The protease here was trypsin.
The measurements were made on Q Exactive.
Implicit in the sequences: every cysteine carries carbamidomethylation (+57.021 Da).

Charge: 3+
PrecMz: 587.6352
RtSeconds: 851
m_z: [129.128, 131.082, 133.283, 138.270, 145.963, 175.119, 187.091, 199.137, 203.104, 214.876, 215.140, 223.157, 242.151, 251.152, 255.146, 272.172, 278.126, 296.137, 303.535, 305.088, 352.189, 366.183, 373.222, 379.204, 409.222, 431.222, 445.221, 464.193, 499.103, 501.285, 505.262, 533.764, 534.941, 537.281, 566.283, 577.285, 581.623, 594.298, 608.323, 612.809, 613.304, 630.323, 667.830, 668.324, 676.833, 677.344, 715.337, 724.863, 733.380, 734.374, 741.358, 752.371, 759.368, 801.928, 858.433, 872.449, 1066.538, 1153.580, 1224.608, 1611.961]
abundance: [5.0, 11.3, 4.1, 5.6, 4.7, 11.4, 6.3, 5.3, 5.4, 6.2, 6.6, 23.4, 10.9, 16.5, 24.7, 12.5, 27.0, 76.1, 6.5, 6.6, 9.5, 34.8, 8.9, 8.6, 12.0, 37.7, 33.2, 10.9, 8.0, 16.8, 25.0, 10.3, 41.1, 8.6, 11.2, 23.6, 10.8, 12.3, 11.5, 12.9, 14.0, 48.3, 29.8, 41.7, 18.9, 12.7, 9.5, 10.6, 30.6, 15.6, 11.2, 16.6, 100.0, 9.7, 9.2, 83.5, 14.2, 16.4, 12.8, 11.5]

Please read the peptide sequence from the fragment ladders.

Precursor (3+) at m/z 587.6352: neutral mass 1759.884 Da.

y-ion ladder, read starting at the C-terminus, from H2O plus a proton (19.018):
y1 175.119: +156.101 = R
y2 272.172: +97.053 = P
y3 373.222: +101.050 = T
y4 501.285: +128.063 = Q
y5 630.323: +129.038 = E
y6 759.368: +129.045 = E
y7 872.449: +113.081 = L/I
y9 1066.538: +194.089 = a gap that may be G + H, or P + P (this step gives no order)
y10 1153.580: +87.042 = S
y11 1224.608: +71.028 = A
From the last y ion to the intact peptide (MH+): 536.28 = unidentified residues

b fragments, read from the N-terminus, starting with one proton (1.007):
b 296.137: +295.130 = unidentified residues
b 409.222: +113.085 = L/I
b 537.281: +128.059 = Q
b 608.323: +71.042 = A
b 752.371: +144.048 = a gap that may be G + S (this step gives no order)

Given the precursor mass, the b ion at 752.371 and the y ion at 1066.538 break bonds that are 57.01 apart: G
Given the precursor mass, the b ion at 752.371 and the y ion at 872.449 break bonds that are 137.08 apart: H

These steps get as far as [295.130]LQASGHLEEQTPR, leaving the gaps open. Each L may be isoleucine.

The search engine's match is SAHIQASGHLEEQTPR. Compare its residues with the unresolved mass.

SAH accounts for the 295.130 gap (calc. 295.128).
Calculated mass 1759.860 Da; observed 1759.884 Da.

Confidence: firm
Fragment assignments: 759.368 -> y6 | 872.449 -> y7 | 296.137 -> b3 | 630.323 -> y5 | 668.324 -> y12-NH3++ | 534.941 -> y14+++ | 445.221 -> b9++ | 733.380 -> y13++ | 667.830 -> y12-H2O++ | 278.126 -> b3-H2O | 505.262 -> y8++ | 255.146 -> y2-NH3 | 577.285 -> y10++ | 223.157 -> int(HI-CO) | 676.833 -> y12++ | 501.285 -> y4 | 752.371 -> b8 | 251.152 -> int(HI) | 1153.580 -> y10 | 734.374 -> b8-H2O | 1066.538 -> y9 | 613.304 -> y5-NH3 | 612.809 -> y11++ | 1224.608 -> y11 | 677.344 -> b7-H2O | 272.172 -> y2 | 409.222 -> b4 | 608.323 -> b6 | 175.119 -> y1 | 131.082 -> a2 | 566.283 -> b11++ | 741.358 -> y6-H2O | 242.151 -> int(IQ) | 581.623 -> precursor-H2O+++ | 724.863 -> y13-NH3++ | 533.764 -> y9++ | 373.222 -> y3 | 537.281 -> b5